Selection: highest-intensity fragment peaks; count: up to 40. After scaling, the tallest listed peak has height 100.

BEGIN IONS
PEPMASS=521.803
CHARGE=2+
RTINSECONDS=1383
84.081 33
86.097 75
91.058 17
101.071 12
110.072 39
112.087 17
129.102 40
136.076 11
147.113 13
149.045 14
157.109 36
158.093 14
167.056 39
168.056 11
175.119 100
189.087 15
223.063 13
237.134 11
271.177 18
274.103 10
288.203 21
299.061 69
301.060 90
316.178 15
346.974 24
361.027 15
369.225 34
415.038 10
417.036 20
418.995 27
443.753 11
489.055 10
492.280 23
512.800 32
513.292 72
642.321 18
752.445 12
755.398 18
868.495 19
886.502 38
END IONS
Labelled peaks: imm L/I (86.097) | imm R-NH3 (112.087) | y_1-H2O (157.109) | y_1-NH3 (158.093) | y_1 (175.119) | b_2-NH3 (237.134) | y_2-NH3 (271.177) | y_2 (288.203) | y_8(2+) (443.753) | precursor-H2O(2+) (512.800) | precursor-NH3(2+) (513.292) | b_6 (642.321) | b_7 (755.398) | b_8 (868.495) | y_8 (886.502)
Proposed peptides: {"RPTASELLR": 0.99}
Theoretical neutral mass: 1041.5931 Da; Explained intensity: 45%; Bond coverage: 4 of 8; Source protein: non-specific serine/threonine protein kinase (FRAAL4415, Q0RHH0); Protein positions: 254-262; Protein's organism: Frankia alni; Neutral mass: 1041.591 Da

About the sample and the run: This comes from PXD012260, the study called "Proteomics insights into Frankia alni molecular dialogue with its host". The sample was taken from Frankia alni ACN14a. The sample: strain: ACN14a. The digestion used trypsin. For these measurements the instrument was Q Exactive.